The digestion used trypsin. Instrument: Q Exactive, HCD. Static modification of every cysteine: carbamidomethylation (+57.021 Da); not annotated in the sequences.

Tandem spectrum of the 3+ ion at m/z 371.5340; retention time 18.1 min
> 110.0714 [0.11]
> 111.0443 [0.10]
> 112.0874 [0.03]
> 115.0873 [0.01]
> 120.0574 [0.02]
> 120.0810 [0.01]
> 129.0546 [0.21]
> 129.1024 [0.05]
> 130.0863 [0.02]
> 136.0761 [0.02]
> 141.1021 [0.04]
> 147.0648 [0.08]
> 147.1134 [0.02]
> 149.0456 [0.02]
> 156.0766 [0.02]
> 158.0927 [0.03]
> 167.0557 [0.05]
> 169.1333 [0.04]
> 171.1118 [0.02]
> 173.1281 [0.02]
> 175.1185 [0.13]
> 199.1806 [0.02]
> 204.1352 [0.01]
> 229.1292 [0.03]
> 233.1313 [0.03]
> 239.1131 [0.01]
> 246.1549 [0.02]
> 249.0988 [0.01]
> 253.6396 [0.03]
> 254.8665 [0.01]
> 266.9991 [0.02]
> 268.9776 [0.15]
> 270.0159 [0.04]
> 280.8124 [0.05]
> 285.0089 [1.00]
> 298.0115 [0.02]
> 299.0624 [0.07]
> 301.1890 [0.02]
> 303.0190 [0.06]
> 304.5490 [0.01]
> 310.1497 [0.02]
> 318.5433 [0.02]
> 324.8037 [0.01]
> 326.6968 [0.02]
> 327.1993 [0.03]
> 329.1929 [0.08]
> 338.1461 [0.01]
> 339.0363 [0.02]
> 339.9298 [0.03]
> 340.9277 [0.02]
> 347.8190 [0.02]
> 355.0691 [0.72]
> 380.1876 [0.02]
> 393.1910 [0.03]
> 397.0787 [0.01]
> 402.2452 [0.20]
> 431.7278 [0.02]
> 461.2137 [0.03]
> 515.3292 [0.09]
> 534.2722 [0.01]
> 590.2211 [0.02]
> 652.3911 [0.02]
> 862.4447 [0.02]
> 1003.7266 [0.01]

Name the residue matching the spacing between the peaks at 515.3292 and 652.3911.
Gap 137.0619: histidine (H), residue mass 137.0589.

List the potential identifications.
M[Oxidation]LAEHLGVAR - 98%

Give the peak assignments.
Imm-H at 110.07; Imm-R-NH3 at 112.09; y1-NH3 at 158.09; y1 at 175.12; y2-NH3 at 229.13; a2 at 233.13; y2 at 246.15; y6^2 at 326.70; y4 at 402.25; y5 at 515.33; y6 at 652.39

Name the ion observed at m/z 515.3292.
At m/z 515.3292 the ion is y5, which denotes the last 5 residues (LGVAR), charge 1+.

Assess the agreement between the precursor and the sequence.
Error in ppm: -0.6 (calculated m/z 371.5342).

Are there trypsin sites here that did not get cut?
None were missed.

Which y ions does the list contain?
y1, y2, y4, y5 and y6.